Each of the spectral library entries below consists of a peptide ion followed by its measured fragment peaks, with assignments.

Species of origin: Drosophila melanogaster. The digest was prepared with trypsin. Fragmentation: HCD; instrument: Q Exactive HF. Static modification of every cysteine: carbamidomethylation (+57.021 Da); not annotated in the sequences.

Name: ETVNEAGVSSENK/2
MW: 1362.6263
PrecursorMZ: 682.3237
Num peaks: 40
102.055 10 a1
118.390 6
129.102 29 y1-H2O
147.113 11 y1
154.354 7
185.092 11
195.077 8
203.103 9 a2
213.087 55 b2-H2O
214.119 22 internal VN
219.796 89
226.082 9 internal NE-H2O
231.099 21 b2
244.093 32 internal NE
261.156 31 y2
266.150 8
274.438 7
294.145 11
312.155 23 b3-H2O
315.129 12 internal NEA
315.167 7 internal TVN
369.176 7
381.173 9
383.652 7
390.199 8 y3
426.196 14 b4-H2O
477.231 12 y4
545.281 7
545.779 8
555.242 32 b5-H2O
563.244 7
564.263 74 y5
663.327 13 y6
720.354 93 y7
791.391 100 y8
847.413 7
902.425 7 y9-H2O
920.429 27 y9
1034.472 50 y10
1133.543 26 y11
Assignment confidence: 99%

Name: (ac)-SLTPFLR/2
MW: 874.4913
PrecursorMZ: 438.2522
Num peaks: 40
68.578 2
70.066 15 imm(P)
74.061 8 imm(T)
86.097 100 imm(L/I)
89.060 4
102.056 2 a1
112.040 2
118.691 2
120.081 2 imm(F)
152.107 3
158.093 2 y1-NH3
169.135 2
175.119 17 y1
181.098 2
187.144 8
197.129 2
215.139 5 a2
217.134 7 internal PF-CO
225.123 49 b2-H2O
243.134 8 b2
245.129 9 internal PF
266.666 28 y4²⁺
271.178 2 y2-NH3
288.202 6 y2
298.176 4
302.777 3
317.189 2 y5²⁺
340.147 3
344.181 3 b3
364.728 4 y6-H2O²⁺
390.722 2
398.713 4
435.273 17 y3
435.328 2
515.297 9 y4-NH3
532.324 99 y4
589.346 7
617.076 2
633.372 11 y5
643.357 4
Assignment confidence: 99%

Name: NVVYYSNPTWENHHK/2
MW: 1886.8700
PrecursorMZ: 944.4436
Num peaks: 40
136.076 18 imm(Y)
141.102 4
154.244 5
175.119 4
186.124 89 a2
214.119 100 b2
219.900 6
219.914 9
219.940 51
235.144 13 internal VY-CO
263.138 7 internal VY
266.162 5 y2-H2O
274.235 4
284.171 14 y2
299.138 5 internal YY-CO
313.187 90 b3
327.134 7 internal YY
421.234 4 y3
426.205 4 internal VYY
476.248 19 b4
535.273 8 y4
664.310 8 y5
850.397 6 y6
902.386 4
935.480 7
936.479 7
1030.491 12 y8-H2O
1031.478 15 y8-NH3
1048.497 59 y8
1145.500 5 y9-NH3
1162.533 18 y9
1232.551 6 y10-NH3
1249.567 34 y10
1395.593 5 y11-NH3
1412.650 30 y11
1413.634 26
1558.666 7 y12-NH3
1575.706 34 y12
1674.751 6 y13
1676.736 4
Assignment confidence: 99%

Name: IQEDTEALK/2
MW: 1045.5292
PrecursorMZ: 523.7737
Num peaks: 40
84.045 3 imm(E-H2O)
84.082 13 imm(K-NH3)
86.097 100 imm(L/I)
101.071 4 imm(Q)
110.072 31
126.170 2
126.218 2
129.103 18 y1-H2O
130.087 14 y1-NH3
131.118 15
136.076 30
144.081 4
147.113 21 y1
175.119 12
181.109 4
208.097 4
209.103 11
216.135 3
219.938 33
219.960 6
225.122 7 b2-NH3
234.145 19
242.150 15 b2
260.197 7 y2
290.145 2
301.059 7
331.234 4 y3
349.169 4
359.028 7
458.224 9 y8-H2O²⁺
471.189 3
480.198 10
502.211 7
561.320 4 y5
622.291 3
676.348 3 y6
805.397 17 y7
836.446 3
916.421 8 y8-NH3
933.447 4 y8
Assignment confidence: 99%

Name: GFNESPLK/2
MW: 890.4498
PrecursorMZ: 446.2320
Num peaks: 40
70.066 7 imm(P)
72.082 9
73.048 4
84.081 2 imm(K-NH3)
86.097 16 imm(L/I)
87.056 8 imm(N)
120.067 1
120.081 63 imm(F)
129.103 6 y1-H2O
130.087 5 y1-NH3
136.076 7
147.113 14 y1
149.045 1
157.097 1 internal SP-CO
171.113 1
177.102 100 a2
183.150 4 internal PL-CO
185.093 1 internal SP
205.097 8 b2
211.145 3 internal PL
218.717 23
226.083 1 internal NE-H2O
244.093 5 internal NE
260.196 2 y2
262.118 1 internal FN
327.161 2
331.123 1 internal NES
342.020 2
357.250 28 y3
359.027 4
360.029 7
361.026 2
444.282 15 y4
507.219 1
555.315 2 y5-H2O
573.321 7 y5
620.309 4
670.346 8 y6-NH3
687.369 26 y6
776.399 1
Assignment confidence: 99%

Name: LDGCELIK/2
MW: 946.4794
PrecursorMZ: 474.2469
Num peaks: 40
70.066 13
72.081 12
84.045 2 imm(E-H2O)
84.082 7 imm(K-NH3)
86.097 100 imm(L/I)
120.081 7
129.102 5 y1-H2O
130.086 4 y1-NH3
131.118 16
136.075 2
147.113 10 y1
173.129 2
183.113 8
201.124 9 a2
204.134 4
208.096 2
214.155 2
219.389 16
219.415 3
225.123 8
229.118 4 b2
242.150 17
244.165 5
260.196 2 y2
317.218 4
347.101 4 internal GCE
373.281 2 y3
408.226 4
457.279 2
460.184 4 internal GCEL
462.130 2 internal DGCE
521.275 4
528.312 5
575.213 4 b5
592.313 5
641.397 13
705.397 10
719.376 9 y6
816.415 2
834.391 6
Assignment confidence: 99%